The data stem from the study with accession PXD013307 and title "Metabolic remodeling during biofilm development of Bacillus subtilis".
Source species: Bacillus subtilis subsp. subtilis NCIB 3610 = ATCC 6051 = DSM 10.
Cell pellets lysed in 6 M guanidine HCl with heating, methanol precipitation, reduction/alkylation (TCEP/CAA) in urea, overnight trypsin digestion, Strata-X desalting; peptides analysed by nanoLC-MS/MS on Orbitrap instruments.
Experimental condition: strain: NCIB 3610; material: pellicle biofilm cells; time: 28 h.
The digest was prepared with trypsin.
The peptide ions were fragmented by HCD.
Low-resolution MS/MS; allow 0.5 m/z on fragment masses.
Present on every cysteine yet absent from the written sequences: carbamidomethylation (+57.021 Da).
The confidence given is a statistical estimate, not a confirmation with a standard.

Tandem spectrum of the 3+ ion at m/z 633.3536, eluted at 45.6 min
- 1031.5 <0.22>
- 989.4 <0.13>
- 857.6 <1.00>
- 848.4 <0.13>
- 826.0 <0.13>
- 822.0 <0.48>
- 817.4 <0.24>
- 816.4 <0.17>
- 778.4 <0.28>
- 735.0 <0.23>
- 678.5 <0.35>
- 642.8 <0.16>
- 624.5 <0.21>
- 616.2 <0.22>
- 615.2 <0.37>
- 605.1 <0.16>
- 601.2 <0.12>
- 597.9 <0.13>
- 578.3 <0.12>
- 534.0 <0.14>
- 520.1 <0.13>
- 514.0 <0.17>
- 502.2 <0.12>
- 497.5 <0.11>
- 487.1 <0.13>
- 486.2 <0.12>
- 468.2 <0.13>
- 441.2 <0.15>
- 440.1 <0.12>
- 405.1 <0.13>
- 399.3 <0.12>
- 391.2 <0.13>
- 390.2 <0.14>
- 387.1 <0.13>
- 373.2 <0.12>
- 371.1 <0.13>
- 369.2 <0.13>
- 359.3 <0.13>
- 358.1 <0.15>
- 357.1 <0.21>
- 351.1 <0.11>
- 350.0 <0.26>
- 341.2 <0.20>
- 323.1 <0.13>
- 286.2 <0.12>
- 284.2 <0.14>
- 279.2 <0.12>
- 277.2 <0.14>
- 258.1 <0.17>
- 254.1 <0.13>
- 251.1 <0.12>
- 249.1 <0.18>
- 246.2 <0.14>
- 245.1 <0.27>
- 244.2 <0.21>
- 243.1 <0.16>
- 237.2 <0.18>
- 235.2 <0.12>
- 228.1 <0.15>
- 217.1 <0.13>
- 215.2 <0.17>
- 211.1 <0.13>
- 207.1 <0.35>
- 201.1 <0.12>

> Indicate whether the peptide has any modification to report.
Nope.

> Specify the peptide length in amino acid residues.
Residues: 19.

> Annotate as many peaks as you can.
y4 = 502.2 | y10++ = 514.0 | y11++ = 578.3 | y5 = 615.2 | y12++ or b14++ = 642.8 | y13++ = 678.5 | y14++ = 735.0 | y15++ = 778.4 | y16++ = 822.0 | y17++ = 857.6

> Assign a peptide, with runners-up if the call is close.
1. AIASSLAEEGAAVIINGRR, probability 0.99

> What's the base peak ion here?
It is y17++ at m/z 857.6: the last 17 residues (ASSLAEEGAAVIINGRR), charge 2+.

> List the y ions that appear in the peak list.
y4, y5, y10, y11, y13, y14, y15, y16 and y17.

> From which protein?
Uncharacterized oxidoreductase YvaG (yvaG, O32229), residues 22 to 40.

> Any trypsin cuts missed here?
Missed cleavages: 1; C-terminal to R18.